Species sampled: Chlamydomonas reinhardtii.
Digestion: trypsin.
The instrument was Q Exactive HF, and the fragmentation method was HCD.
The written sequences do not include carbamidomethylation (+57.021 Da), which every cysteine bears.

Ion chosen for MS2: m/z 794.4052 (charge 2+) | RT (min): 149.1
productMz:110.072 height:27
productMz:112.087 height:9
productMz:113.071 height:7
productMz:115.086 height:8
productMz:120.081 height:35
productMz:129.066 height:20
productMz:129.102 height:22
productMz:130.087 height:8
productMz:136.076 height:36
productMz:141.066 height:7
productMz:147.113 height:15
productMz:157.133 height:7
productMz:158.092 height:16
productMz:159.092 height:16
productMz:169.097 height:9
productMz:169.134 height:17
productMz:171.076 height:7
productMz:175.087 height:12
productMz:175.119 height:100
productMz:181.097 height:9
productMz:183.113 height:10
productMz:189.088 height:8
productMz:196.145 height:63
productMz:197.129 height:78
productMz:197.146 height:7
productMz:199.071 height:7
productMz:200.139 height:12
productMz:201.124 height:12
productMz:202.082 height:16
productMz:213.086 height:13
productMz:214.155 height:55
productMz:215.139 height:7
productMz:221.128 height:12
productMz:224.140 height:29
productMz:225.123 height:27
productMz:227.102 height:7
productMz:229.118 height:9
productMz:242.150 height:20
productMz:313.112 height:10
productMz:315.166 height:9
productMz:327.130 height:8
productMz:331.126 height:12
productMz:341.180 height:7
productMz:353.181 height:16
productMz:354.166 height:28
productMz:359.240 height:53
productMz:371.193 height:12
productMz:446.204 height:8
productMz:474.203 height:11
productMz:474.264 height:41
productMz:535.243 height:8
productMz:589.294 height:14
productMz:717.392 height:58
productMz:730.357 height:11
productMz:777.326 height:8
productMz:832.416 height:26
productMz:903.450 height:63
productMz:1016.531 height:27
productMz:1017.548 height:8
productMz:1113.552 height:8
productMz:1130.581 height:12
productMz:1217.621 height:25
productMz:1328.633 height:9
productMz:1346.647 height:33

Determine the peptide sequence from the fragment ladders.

Precursor m/z 794.4052, charge 2+, neutral mass 1586.796 Da.

From a start of water plus a proton (19.018), the y ions read from the C-terminal end:
y1 175.119: +156.101 = R
y3 359.240: +184.121 = maybe A + L/I; order not shown
y4 474.264: +115.024 = D
y5 589.294: +115.030 = D
y6 717.392: +128.098 = K
y7 832.416: +115.024 = D
y8 903.450: +71.034 = A
y9 1016.531: +113.081 = L/I
y10 1130.581: +114.050 = N
y11 1217.621: +87.040 = S
y12 1346.647: +129.026 = E
The last y ion falls 241.16 short of MH+, which corresponds to maybe L/I + Q; order not shown

Here is the b series, read from the N-terminus and starting from a proton (1.007):
b2 242.150: +241.143 = maybe L/I + Q; order not shown
b3 371.193: +129.043 = E

So far the sequence reads [241.143]ESNLADKDD[184.121]R, with masses in place of the unread parts. L stands for leucine or isoleucine, which have the same mass.

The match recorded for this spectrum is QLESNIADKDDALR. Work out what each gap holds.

The gap of 241.143 is QL, calculated 241.143.
The gap of 184.121 is AL, calculated 184.121.
Peptide mass: 1586.790 Da (calculated).

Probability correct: 0.99
Ion assignments: y1 175.12, y3 359.24, y4 474.26, y5 589.29, y6 717.39, y7 832.42, y8 903.45, y9 1016.53, y10 1130.58, y11 1217.62, y12 1346.65, b2 242.15, b3 371.19, y1-NH3 158.09, y10-NH3 1113.55, y12-H2O 1328.63, b2-H2O 224.14, b2-NH3 225.12, b3-H2O 353.18, b3-NH3 354.17, a2 214.16, internal SN 202.08, internal ESN-H2O 313.11, internal SNI 315.17, internal ESN 331.13, imm. R-NH3 112.09